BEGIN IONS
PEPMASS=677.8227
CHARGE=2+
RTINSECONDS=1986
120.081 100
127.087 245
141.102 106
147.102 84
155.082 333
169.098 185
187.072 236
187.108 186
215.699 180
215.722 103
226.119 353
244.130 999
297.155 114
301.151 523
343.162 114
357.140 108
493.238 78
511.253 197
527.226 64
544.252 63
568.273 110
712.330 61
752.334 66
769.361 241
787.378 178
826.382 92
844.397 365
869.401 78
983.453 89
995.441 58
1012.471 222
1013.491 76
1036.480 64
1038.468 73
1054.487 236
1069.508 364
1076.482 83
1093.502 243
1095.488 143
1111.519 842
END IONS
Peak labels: 244.130: y3, 301.151: y4, 787.378: y9, 844.397: y10, 1069.508: y13, 187.072: b2, 343.162: b4, 511.253: b6, 568.273: b7, 983.453: b11, 1111.519: b13, 226.119: y3-H2O, 493.238: b6-H2O, 1036.480: b12-H2O, 1093.502: b13-H2O, 127.087: internal GP-CO, 141.102: internal PA-CO, 155.082: internal GP, 169.098: internal PA, 297.155: internal AGPA, 544.252: internal PNGFAG, 120.081: imm(F)
Candidates, best first: {"GEVGPAGPNGFAGPAG": "firm"}
Modified residues: none; Formula: C59H87N17O20; Calculated mass: 1353.6313 Da; Intensity explained: 73%; Bonds covered: 8 of 15; Protein's organism: Bos taurus

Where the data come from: The sample originates from Bos taurus. Bovine tendon collagen chemically cleaved with hydroxylamine or cyanogen bromide, then digested with trypsin and fractionated; LC-MS/MS on a Q Exactive HF for crosslinked peptide identification. Sample details: material: tendon collagen I; extract: cyanogen bromide then trypsin digest. For digestion, trypsin was used. Data were collected on Q Exactive HF.